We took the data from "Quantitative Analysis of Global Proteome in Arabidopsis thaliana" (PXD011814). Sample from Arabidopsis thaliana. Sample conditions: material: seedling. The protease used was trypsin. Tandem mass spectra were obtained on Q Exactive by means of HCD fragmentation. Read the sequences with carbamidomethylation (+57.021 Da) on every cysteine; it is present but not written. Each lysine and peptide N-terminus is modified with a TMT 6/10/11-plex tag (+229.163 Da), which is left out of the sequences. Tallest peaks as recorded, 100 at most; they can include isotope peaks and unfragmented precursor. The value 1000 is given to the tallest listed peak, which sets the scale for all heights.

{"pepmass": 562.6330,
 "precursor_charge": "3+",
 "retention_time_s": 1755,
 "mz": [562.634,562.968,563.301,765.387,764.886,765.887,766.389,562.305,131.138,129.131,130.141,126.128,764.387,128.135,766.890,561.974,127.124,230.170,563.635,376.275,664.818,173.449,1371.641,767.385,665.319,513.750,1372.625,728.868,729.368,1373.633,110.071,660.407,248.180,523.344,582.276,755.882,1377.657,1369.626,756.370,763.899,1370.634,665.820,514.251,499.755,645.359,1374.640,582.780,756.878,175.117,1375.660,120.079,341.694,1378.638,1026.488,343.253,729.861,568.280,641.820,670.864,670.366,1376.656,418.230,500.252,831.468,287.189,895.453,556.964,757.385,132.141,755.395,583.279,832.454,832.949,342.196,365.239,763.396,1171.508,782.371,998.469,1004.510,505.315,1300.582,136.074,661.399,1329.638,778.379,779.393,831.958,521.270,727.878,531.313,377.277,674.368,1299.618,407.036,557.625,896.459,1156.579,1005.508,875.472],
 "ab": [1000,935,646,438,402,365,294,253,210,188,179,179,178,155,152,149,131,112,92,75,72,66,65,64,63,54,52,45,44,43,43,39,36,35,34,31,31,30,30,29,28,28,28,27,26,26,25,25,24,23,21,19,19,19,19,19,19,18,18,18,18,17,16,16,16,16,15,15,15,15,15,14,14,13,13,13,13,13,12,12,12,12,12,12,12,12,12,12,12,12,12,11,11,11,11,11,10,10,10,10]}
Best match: GMLNVMEHFK plus a sodium ion in place of a proton (+21.982 Da), site not determined [40%]
Precursor neutral mass: 1684.877 Da
Assigned peaks: 376.275 (y1), 523.344 (y2), 660.407 (y3), 521.270 (y6(2+)), 287.189 (b1), 418.230 (b2), 531.313 (b3), 645.359 (b4), 875.472 (b6), 1026.488 (b7), 582.276 (b8(2+)), 562.634 (precursor(3+)), 110.071 (immonium H), 120.079 (immonium F), 230.170 (tag ion), 126.128 (tag reporter), 127.124 (tag reporter), 128.135 (tag reporter), 129.131 (tag reporter), 130.141 (tag reporter), 131.138 (tag reporter), 132.141 (tag reporter 13C), 377.277 (y1 13C), 562.968 (precursor(3+) 13C), 563.301 (precursor(3+) 13C2), 563.635 (precursor(3+) 13C3), 582.780 (b8(2+) 13C), 583.279 (b8(2+) 13C2)